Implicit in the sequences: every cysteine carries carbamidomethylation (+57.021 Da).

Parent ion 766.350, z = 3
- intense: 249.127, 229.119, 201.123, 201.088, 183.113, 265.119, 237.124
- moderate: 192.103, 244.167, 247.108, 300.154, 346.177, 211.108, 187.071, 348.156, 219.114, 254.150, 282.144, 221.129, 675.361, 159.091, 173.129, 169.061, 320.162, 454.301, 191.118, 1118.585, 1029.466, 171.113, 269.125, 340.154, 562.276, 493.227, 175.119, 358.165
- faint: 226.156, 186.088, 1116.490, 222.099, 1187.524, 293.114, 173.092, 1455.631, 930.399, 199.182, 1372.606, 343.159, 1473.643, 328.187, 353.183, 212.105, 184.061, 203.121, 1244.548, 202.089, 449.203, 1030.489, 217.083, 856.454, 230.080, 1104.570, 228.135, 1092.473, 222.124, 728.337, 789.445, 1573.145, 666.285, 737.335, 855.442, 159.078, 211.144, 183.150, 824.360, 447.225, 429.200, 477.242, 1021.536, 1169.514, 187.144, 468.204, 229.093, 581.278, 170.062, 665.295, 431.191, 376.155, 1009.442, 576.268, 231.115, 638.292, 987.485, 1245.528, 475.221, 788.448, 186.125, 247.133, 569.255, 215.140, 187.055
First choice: YTVENGEHVSAGQTFAEVEVM, 0.99
Chemical formula: C99H149N25O36S
Bonds covered: 11 of 20
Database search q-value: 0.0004
Species: Sordaria macrospora
Specificity: one end was not made by the enzyme
Order taken from the database: Y1-T2, V3-E4, N5-H8, F15-E17, V18-E19, V20-M21
Ions assigned: 249.127 is y2; 477.242 is y4; 265.119 is b2; 493.227 is b4; 930.399 is b8; 1029.466 is b9; 1116.490 is b10; 1187.524 is b11; 1244.548 is b12; 1372.606 is b13; 1473.643 is b14; 737.335 is b14 2+; 231.115 is y2-H2O; 247.108 is b2-H2O; 346.177 is b3-H2O; 475.221 is b4-H2O; 1169.514 is b11-H2O; 1455.631 is b14-H2O; 728.337 is b14-H2O 2+; 237.124 is a2; 282.144 is int(AEV-H2O); 300.154 is int(AEV); 320.162 is int(TFA); 328.187 is int(VEV); 343.159 is int(VEN); 348.156 is int(FAE); 429.200 is int(AEVE); 447.225 is int(FAEV); 449.203 is int(TFAE)

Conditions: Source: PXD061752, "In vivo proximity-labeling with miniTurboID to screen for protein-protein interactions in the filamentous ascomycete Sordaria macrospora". Sampled organism(s): Sordaria macrospora. Experimental condition: material: mycelium, biotin affinity-enriched proteins; medium: Biomalt maize medium. Protease for the digest: trypsin. Acquisition instrument: Q Exactive HF. Charge deconvolution was applied to those fragments whose charge was readable.